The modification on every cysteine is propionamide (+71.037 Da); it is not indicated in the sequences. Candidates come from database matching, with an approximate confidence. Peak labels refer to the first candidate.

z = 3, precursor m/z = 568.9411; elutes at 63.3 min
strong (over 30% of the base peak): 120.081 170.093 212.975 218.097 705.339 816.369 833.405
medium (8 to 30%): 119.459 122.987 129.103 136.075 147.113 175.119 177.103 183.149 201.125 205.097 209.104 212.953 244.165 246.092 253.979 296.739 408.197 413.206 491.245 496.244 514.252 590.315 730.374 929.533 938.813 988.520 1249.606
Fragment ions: 147.113 (y1+), 491.245 (y4+), 590.315 (y5+), 705.339 (y6+), 833.405 (y7+), 1249.606 (y11+), 730.374 (y13++), 246.092 (b2+), 129.103 (y1-H2O+), 816.369 (y7-NH3+), 408.197 (y7-H2O++), 218.097 (a2+), 413.206 (int PLSD), 514.252 (int PLSDT)
Leading candidate: NMPLSDTIQDVENTK [99%]
Modified residues: none
Chemical formula: C70H117N19O28S
Mass error: -1.3 ppm
Share of listed intensity explained: 43%
Bond coverage: 7 of 14
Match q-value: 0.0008
From protein: Solute carrier family 22, member 10 (SLC22A10, F1N425)
Protein positions: 514-528
Species: Bos taurus

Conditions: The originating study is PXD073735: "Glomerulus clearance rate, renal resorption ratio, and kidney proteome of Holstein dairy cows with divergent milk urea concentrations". Sample species: Bos taurus. Experimental condition: strain: German Holstein; material: kidney cortex and medulla; medium: total mixed ration, 15% crude protein. The proteins were cleaved with trypsin. Spectra were acquired on Q Exactive HF.